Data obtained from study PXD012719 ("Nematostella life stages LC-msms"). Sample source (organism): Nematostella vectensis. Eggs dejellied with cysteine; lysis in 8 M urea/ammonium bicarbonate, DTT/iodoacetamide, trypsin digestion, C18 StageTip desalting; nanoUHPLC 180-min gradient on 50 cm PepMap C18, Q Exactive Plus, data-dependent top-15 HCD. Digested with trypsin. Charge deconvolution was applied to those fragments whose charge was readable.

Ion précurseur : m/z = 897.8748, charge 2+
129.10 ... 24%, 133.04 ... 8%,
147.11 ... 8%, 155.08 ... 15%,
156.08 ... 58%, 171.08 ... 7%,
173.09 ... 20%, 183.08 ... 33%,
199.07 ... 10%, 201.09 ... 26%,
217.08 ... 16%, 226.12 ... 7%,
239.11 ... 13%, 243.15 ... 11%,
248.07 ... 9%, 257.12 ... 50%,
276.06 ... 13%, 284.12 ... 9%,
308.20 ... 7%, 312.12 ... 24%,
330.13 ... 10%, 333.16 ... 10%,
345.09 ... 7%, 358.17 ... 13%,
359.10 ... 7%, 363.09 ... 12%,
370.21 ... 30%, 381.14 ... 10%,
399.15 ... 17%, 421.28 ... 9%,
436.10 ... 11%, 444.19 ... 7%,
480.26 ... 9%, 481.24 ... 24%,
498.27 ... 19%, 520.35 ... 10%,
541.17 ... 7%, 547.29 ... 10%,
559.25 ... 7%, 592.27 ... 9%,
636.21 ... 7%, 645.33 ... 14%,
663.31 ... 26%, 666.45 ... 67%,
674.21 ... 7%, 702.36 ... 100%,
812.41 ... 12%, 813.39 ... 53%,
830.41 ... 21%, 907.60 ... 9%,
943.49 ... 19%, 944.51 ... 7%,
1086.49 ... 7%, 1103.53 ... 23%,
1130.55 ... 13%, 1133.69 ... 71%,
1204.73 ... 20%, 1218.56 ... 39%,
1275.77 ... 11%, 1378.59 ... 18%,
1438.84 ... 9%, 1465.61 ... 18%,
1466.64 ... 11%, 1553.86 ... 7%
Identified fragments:
156.08	y1
257.12	y2
370.21	y3
498.27	y4
645.33	y5
702.36	y6
830.41	y7
943.49	y8
1103.53	y9
1218.56	y10
1378.59	y11
1465.61	y12
201.09	b2
330.13	b3
239.11	y2-H2O
480.26	y4-H2O
481.24	y4-NH3
812.41	y7-H2O
813.39	y7-NH3
1086.49	y9-NH3
183.08	b2-H2O
312.12	b3-H2O
399.15	b4-H2O
674.21	b6-H2O
173.09	a2
199.07	int(ES-H2O)
217.08	int(ES)
248.07	int(SC[Carbamidomethyl])
276.06	int(C[Carbamidomethyl]D)
333.16	int(QGF)
436.10	int(C[Carbamidomethyl]DC[Carbamidomethyl])
133.04	imm. C(cam)
Proposed sequence: EAESC[Carbamidomethyl]DC[Carbamidomethyl]IQGFQLTH
ID confidence: 50%
Runners-up: EAESC[Carbamidomethyl]DC[Carbamidomethyl]LQGFQLTH (confidence 50%)